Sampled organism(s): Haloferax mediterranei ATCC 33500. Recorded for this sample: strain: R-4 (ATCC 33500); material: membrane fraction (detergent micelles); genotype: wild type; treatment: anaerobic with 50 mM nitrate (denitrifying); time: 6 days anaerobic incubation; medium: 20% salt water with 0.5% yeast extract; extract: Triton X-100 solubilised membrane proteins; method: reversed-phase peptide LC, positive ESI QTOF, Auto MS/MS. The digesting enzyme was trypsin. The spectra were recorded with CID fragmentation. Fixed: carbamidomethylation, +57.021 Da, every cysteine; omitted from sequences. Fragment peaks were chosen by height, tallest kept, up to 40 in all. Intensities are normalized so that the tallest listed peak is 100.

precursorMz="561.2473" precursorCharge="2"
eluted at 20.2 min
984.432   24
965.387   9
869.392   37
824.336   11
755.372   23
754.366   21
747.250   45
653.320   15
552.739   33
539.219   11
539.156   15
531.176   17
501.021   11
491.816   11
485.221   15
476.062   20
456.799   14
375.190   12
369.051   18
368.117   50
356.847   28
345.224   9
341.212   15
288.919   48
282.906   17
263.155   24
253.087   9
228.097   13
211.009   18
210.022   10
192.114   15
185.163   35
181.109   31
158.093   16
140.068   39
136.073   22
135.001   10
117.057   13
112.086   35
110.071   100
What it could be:
* HDDTYDLSR 99%
Modified residues: none
Explained intensity: 37%
Bond coverage: 4 of 8
Ions assigned:
m/z 653.320: y5
m/z 754.366: y6
m/z 869.392: y7
m/z 368.117: b3
m/z 747.250: b6
m/z 158.093: y1-NH3
m/z 110.071: imm H
m/z 112.086: imm R-NH3
m/z 136.073: imm Y